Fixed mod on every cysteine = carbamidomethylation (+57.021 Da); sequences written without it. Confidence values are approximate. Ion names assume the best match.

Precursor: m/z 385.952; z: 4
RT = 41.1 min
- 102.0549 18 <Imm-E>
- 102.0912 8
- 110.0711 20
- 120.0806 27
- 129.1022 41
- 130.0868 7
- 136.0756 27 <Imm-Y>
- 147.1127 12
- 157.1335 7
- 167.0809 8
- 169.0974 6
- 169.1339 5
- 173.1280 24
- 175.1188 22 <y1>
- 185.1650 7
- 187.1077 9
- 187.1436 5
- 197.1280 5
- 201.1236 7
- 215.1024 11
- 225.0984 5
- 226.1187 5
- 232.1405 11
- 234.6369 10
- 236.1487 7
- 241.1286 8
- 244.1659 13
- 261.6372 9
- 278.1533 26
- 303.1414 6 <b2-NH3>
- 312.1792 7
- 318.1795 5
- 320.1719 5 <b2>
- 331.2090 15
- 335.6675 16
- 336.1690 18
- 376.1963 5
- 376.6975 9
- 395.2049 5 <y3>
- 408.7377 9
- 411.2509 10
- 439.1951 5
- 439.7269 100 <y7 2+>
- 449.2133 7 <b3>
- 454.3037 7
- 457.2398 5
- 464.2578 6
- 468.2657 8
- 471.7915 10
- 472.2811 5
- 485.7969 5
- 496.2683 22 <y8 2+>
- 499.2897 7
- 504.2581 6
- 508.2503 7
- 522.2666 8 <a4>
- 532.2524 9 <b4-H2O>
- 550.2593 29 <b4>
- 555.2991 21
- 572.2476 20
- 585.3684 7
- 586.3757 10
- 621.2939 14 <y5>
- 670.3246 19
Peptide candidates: {"YRETITRPEGYR": "confident"}
Modified residues: none | Formula: C67H105N21O21 | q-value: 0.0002 | Precursor neutral mass: 1539.779 Da

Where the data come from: Digestion was done with trypsin. Instrument: Orbitrap Exploris 480, HCD.